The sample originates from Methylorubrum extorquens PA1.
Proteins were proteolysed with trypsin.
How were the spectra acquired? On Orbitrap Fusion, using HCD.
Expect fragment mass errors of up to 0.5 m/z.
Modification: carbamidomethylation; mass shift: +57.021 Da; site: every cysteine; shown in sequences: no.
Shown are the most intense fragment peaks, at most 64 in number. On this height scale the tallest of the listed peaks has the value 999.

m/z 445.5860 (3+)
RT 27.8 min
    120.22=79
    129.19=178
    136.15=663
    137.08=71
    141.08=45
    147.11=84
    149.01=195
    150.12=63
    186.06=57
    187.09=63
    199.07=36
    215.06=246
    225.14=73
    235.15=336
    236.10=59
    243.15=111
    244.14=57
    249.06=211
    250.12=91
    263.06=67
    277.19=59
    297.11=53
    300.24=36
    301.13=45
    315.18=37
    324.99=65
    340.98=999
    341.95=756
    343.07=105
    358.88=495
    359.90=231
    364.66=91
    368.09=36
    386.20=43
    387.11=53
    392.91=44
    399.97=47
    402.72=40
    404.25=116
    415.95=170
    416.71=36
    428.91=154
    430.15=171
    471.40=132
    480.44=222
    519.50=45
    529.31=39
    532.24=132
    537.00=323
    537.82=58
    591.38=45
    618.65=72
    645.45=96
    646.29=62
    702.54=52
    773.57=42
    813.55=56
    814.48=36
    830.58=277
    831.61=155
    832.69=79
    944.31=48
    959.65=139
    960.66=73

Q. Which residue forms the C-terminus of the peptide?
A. Lysine, written K.

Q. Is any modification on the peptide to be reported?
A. No, none to report.

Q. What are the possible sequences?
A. VYIEGQLQTRK
Probability correct: 0.99

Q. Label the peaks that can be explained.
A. 147.11 [y1]; 404.25 [y3]; 532.24 [y4]; 645.45 [y5]; 773.57 [y6]; 830.58 [y7]; 415.95 [y7^2+]; 959.65 [y8]; 480.44 [y8^2+]; 537.00 [y9^2+]; 618.65 [y10^2+]; 263.06 [b2]; 129.19 [y1-H2O]; 386.20 [y3-H2O]; 471.40 [y8-H2O^2+]; 235.15 [a2]; 136.15 [Y immonium]; 831.61 [y7 isotope]; 960.66 [y8 isotope]

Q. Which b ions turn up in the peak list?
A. b2.

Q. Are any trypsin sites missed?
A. Count: 1. Location: after R10.

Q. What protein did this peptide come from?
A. Single-stranded DNA-binding protein (ssb, A0A2N9AS97), residues 78 to 88 (other genes whose proteins hold it: 1).